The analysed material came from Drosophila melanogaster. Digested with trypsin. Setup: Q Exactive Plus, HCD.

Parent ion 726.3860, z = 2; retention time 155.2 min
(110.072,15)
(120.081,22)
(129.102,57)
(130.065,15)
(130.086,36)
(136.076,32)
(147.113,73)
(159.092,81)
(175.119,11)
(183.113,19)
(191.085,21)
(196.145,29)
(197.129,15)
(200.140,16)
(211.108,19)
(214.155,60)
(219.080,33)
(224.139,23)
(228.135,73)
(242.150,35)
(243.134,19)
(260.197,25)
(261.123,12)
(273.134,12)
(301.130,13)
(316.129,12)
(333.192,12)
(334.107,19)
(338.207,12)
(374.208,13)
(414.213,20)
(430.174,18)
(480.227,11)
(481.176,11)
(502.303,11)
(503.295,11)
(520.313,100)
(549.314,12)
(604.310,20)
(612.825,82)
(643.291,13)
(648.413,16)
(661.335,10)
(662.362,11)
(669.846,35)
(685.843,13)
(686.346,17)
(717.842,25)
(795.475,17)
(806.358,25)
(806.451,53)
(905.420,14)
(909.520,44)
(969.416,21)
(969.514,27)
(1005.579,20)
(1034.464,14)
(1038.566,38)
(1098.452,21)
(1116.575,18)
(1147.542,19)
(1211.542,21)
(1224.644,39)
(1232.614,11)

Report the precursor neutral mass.
The expression (m/z − 1.00728) × 2 evaluates to 1450.757 Da.

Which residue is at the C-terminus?
Lysine, written K.

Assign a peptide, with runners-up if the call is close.
LNWENFKPYIK 99%

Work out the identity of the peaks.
[(120.08, "imm F"), (129.10, "y1-H2O"), (130.09, "y1-NH3"), (136.08, "imm Y"), (147.11, "y1"), (159.09, "imm W"), (200.14, "a2"), (211.11, "b2-NH3"), (228.14, "b2"), (260.20, "y2"), (261.12, "int(PY)"), (273.13, "int(NW-CO)"), (301.13, "int(NW)"), (316.13, "int(WE)"), (374.21, "int(PYI)"), (414.21, "b3"), (430.17, "int(NWE)"), (502.30, "y4-H2O"), (520.31, "y4"), (604.31, "y9-NH3++"), (612.83, "y9++"), (648.41, "y5"), (661.34, "y10-NH3++"), (669.85, "y10++"), (795.48, "y6"), (909.52, "y7"), (1038.57, "y8"), (1224.64, "y9")]
Apparently also in the isolation window: QIIEYYYM[+15.9949]WK, 2+, precursor 726.85. Ions: b2 242.15, y2 333.19, y3 480.23, y4 643.29, y5 806.36, y6 969.42, y8 1211.54